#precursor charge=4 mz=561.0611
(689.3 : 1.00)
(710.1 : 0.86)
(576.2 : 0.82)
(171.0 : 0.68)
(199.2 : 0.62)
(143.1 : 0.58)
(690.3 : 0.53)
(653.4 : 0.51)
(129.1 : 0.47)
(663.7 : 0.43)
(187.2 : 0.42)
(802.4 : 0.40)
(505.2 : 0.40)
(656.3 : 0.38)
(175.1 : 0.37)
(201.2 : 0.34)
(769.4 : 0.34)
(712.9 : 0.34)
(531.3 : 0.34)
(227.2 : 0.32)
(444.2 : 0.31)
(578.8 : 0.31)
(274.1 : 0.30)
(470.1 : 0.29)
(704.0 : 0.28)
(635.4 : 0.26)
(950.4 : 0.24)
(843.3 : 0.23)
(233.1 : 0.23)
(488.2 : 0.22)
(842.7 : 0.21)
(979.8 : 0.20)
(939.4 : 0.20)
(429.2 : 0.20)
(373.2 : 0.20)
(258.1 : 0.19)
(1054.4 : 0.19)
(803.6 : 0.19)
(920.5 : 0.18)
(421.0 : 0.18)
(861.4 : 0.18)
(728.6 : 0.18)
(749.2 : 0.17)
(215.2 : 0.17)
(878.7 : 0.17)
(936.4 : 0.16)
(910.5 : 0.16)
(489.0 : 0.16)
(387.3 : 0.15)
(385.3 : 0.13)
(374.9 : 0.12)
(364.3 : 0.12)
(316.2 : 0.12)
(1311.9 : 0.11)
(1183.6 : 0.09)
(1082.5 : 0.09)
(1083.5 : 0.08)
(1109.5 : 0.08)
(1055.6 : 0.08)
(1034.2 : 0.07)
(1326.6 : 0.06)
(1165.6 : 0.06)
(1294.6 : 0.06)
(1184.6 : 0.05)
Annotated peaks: y1 +R 175.1, y2 +V 274.1, y5 +SGS 505.2, y6 +A 576.2, y7 +I 689.3, y8 +I 802.4, y9 +H 939.4, y10 +N[+0.9840] 1054.4, y11 +E 1183.6, y12²⁺ +K 656.3, y13²⁺ +I 712.9, y14²⁺ +L 769.4, y15²⁺ +F 843.3, y16²⁺ +A 878.7, y17²⁺ +D 936.4, y18²⁺ +S 979.8, y18³⁺ 653.4, y20³⁺ +GL 710.1, b2 +LG 171.0, b20²⁺ 1034.2, y5-NH3 488.2, y11-H2O 1165.6, y12-NH3 1294.6, a2 143.1, y13-H2O²⁺ or y20-H2O³⁺ 704.0, y7 isotope 690.3, y11 isotope 1184.6
Candidate peptides:
#1 LGLSDAFLIKEN[+0.9840]HIIASGSVR [highly likely]
Formula: C100H165N27O31
Calculated mass: 2240.2165 Da
Precursor error: -0.5 ppm
Cleavages seen: 18 of 20
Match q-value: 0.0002

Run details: Protease: trypsin. Fragmentation: HCD; instrument: Orbitrap Fusion. Low-resolution MS/MS; allow 0.5 m/z on fragment masses.